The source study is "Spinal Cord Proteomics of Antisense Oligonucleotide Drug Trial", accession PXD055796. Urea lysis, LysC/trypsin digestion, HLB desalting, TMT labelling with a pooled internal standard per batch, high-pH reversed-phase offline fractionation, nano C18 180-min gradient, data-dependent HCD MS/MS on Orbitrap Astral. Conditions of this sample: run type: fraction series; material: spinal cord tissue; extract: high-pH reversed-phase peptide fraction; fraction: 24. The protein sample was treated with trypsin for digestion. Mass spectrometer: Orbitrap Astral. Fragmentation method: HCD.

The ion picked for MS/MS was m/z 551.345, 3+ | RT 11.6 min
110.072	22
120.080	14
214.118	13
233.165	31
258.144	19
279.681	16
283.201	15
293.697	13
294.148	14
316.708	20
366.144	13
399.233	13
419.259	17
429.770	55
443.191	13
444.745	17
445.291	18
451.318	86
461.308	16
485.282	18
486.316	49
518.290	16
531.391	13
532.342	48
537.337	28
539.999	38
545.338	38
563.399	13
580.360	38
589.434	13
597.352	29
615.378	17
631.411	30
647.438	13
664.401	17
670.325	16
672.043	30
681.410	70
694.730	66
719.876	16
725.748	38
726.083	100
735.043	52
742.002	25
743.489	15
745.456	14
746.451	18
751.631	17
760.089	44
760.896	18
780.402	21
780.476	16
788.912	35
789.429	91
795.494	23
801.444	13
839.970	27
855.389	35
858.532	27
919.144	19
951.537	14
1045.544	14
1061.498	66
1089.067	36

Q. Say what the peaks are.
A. 451.318 is y1, 681.410 is y3, 532.342 is b2, 580.360 is y2, 545.338 is precursor-H2O+++, 631.411 is b3, 858.532 is b5, 445.291 is y5-H2O++, 419.259 is b1, 745.456 is b4

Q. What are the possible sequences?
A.
1. (+304.21)-NIVNLLTEK(+304.21): secure

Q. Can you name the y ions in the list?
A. y1, y2 and y3.

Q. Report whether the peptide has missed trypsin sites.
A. There are none.

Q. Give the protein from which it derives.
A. ATP-binding cassette sub-family B member 6 (ABCB6, Q9NP58), residues 288 to 296.